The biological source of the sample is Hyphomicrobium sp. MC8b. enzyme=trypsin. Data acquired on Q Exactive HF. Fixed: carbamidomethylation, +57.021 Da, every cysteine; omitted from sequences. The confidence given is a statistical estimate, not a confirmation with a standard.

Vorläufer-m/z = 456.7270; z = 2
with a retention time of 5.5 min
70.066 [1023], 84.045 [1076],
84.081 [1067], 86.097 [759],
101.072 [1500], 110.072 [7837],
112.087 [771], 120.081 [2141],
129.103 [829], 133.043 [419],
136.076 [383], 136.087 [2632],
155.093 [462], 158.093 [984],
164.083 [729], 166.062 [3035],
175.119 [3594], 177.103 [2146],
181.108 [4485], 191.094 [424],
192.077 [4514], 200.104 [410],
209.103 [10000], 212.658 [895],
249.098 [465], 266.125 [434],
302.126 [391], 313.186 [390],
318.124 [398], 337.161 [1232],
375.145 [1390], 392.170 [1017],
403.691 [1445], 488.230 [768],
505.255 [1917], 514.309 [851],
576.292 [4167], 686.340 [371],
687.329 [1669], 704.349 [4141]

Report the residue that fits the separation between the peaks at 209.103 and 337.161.
The residue mass of glutamine (Q) is 128.059, which matches the gap of 128.058.

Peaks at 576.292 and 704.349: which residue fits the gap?
The peaks are 128.057 apart, matching glutamine (Q) with residue mass 128.059.

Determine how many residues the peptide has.
Residues: 8.

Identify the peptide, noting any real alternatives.
AHQALGCR - 0.99

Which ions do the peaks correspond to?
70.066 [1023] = ?, 84.045 [1076] = Q-NH3 immonium,
84.081 [1067] = ?, 86.097 [759] = L/I immonium,
101.072 [1500] = Q immonium, 110.072 [7837] = H immonium,
112.087 [771] = R-NH3 immonium, 120.081 [2141] = ?,
129.103 [829] = ?, 133.043 [419] = C(cam) immonium,
136.076 [383] = ?, 136.087 [2632] = ?,
155.093 [462] = ?, 158.093 [984] = y1-NH3,
164.083 [729] = ?, 166.062 [3035] = ?,
175.119 [3594] = y1, 177.103 [2146] = ?,
181.108 [4485] = a2, 191.094 [424] = b2-H2O,
192.077 [4514] = ?, 200.104 [410] = int. QA,
209.103 [10000] = b2, 212.658 [895] = ?,
249.098 [465] = ?, 266.125 [434] = int. HQ,
302.126 [391] = ?, 313.186 [390] = int. QAL,
318.124 [398] = y2-NH3, 337.161 [1232] = b3,
375.145 [1390] = y3-NH3, 392.170 [1017] = y3,
403.691 [1445] = ?, 488.230 [768] = y4-NH3,
505.255 [1917] = y4, 514.309 [851] = ?,
576.292 [4167] = y5, 686.340 [371] = ?,
687.329 [1669] = y6-NH3, 704.349 [4141] = y6